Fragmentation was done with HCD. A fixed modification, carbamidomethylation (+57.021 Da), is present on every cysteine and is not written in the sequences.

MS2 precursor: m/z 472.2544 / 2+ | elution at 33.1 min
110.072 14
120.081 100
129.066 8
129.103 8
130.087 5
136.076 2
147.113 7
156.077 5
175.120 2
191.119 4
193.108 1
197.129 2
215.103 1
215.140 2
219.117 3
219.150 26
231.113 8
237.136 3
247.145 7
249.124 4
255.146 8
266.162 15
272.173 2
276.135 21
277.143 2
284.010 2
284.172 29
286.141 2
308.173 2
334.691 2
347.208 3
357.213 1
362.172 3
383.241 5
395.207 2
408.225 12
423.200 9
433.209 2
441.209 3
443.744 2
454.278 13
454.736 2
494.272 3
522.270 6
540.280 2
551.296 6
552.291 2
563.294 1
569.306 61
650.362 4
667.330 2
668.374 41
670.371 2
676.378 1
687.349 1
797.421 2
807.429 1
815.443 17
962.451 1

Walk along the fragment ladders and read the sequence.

Precursor m/z 472.2544 at 2+ works out to 942.494 Da neutral mass.

y ladder from the C-terminus, baseline water + proton = 19.018:
y1 147.113: +128.095 = K
y2 284.172: +137.059 = H
y3 383.241: +99.069 = V
y4 454.278: +71.037 = A
y5 569.306: +115.028 = D
y6 668.374: +99.068 = V
y7 815.443: +147.069 = F
Beyond the last y ion, up to the whole peptide (MH+): 128.06 = possibly Q, or A + G (order not shown)

The b ions, taken from the N-terminus, build up from a proton (1.007):
b 129.066: +128.059 = possibly Q, or A + G (order not shown)
b 276.135: +147.069 = F

Reading, N- to C-terminus: [gap 128.059]FVDAVHK (unresolved stretches are given as masses).

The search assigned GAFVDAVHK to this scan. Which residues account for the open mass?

Gap 128.059 -> GA (128.059)
Whole peptide: calculated 942.492 Da, measured 942.494.

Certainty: 99%
Peak assignments:
147.113,y1
284.172,y2
383.241,y3
454.278,y4
569.306,y5
668.374,y6
334.691,y6++
815.443,y7
408.225,y7++
443.744,y8++
129.066,b2
276.135,b3
129.103,y1-H2O
130.087,y1-NH3
266.162,y2-H2O
551.296,y5-H2O
650.362,y6-H2O
215.103,int(VD)
219.150,int(FV-CO)
237.136,int(VH)
247.145,int(FV)
286.141,int(VDA)
308.173,int(AVH)
362.172,int(FVD)
423.200,int(DAVH)
433.209,int(AFVD)
110.072,Imm-H
120.081,Imm-F